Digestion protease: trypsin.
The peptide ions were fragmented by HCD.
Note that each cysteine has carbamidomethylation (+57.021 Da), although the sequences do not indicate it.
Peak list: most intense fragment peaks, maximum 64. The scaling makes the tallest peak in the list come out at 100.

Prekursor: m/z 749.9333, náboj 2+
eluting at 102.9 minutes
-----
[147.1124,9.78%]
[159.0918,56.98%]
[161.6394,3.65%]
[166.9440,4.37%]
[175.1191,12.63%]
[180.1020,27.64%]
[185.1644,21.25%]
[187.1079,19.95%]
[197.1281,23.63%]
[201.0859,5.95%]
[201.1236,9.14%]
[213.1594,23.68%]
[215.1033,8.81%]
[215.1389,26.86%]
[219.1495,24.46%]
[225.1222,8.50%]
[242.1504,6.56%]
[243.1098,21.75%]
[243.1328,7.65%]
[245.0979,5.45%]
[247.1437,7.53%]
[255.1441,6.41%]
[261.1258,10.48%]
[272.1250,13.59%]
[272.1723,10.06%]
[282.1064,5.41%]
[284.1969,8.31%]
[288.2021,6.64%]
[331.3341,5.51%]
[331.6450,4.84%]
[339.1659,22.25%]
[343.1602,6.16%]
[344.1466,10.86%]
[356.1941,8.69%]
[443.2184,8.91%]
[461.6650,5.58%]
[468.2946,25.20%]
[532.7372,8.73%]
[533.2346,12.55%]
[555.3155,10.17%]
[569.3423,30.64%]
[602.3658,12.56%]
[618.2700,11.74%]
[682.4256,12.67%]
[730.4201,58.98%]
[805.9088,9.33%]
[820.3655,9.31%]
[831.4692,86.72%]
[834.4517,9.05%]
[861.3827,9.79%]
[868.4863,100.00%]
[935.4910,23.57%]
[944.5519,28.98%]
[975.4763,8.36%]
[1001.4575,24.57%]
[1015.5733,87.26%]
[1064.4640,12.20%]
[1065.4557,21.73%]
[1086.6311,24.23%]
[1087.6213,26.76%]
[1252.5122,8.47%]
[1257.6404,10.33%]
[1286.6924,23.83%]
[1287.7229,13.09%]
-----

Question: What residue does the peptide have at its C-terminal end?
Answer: It is arginine (R).

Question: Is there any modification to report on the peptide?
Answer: No, nothing to report.

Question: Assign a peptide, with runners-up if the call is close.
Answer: LVAEAALTGAGTGVIR 0.99

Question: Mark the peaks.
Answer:
175.1191	y1+
185.1644	a2+
213.1594	b2+
272.1250	int(AEA)
284.1969	b3+
288.2021	y2+
343.1602	int(AEAA)
555.3155	b6+
602.3658	y6+
730.4201	y8+
831.4692	y9+
944.5519	y10+
1086.6311	y12+
1286.6924	y14+
Probable second peptide in the scan: EINQFGEITPVPR, charge 2, m/z 750.40; its peaks: b2+ 243.1328, y2+ 272.1723, y4+ 468.2946, y5+ 569.3423, y6+ 682.4256, y8+ 868.4863